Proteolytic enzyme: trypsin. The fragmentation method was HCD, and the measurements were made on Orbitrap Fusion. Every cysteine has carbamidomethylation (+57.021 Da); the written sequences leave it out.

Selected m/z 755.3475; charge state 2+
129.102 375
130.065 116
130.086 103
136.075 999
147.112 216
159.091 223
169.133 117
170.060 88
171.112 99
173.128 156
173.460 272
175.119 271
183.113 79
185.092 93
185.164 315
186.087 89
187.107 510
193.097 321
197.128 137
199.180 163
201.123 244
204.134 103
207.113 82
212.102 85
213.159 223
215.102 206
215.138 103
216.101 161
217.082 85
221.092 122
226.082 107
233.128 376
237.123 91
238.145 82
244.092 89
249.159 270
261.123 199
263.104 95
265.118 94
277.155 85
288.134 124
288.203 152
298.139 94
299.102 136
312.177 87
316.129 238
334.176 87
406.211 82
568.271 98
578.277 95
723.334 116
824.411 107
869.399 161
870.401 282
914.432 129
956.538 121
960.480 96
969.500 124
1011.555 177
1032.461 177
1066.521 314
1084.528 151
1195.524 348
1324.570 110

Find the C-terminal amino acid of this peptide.
K (lysine).

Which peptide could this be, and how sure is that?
{"DVNDPVFSTEAMGK": "99%"}

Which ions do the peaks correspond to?
129.10 is y1-H2O | 130.09 is y1-NH3 | 147.11 is y1 | 187.11 is a2 | 204.13 is y2 | 215.10 is b2 | 406.21 is y4 | 723.33 is y7 | 870.40 is y8 | 1066.52 is y10
Further peaks fit a co-eluting peptide: WEYYDSVYTER, charge 2, m/z 755.83; its peaks: 175.12 is y1 | 316.13 is b2 | 568.27 is y4 | 869.40 is y7 | 1032.46 is y8 | 1195.52 is y9 | 1324.57 is y10